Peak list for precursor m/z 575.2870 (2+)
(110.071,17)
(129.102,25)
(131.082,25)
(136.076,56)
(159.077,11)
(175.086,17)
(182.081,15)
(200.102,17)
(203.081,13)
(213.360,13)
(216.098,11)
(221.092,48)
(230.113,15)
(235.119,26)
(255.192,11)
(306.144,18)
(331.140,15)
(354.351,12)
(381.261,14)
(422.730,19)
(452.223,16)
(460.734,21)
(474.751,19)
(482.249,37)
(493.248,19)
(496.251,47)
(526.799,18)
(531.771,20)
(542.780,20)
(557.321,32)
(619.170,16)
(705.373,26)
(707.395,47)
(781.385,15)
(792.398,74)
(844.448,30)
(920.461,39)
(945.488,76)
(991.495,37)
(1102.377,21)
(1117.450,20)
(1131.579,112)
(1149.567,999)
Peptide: SAAQSSKREW
Confidence in the match: 0.99
PTMs: none | Error: +1.7 ppm | Explained intensity: 65% | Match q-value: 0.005 | Protein: Choline transporter-like protein 1 (SLC44A1, Q8WWI5) | Position in protein: 9-18 | Species: Homo sapiens
Fragment assignments:
p+ 1149.567
b9+ 945.488
y6+ 792.398
y8++ 496.251
y7+ 920.461
y8+ 991.495
y5+ 705.373
a2+ 131.082
y7++ 460.734
y9++ 531.771
y7-NH3++ 452.223
b3+ 230.113
b2+ 159.077

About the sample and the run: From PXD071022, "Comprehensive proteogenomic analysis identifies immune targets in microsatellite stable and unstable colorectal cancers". The material is from Homo sapiens. Experimental condition: material: primary tumor tissue (colon); clinical group: colorectal adenocarcinoma; extract: HLA class I peptides (W6/32 immunoprecipitation). The spectra come from peptides that were not subjected to protease digestion. Instrument = Orbitrap Ascend.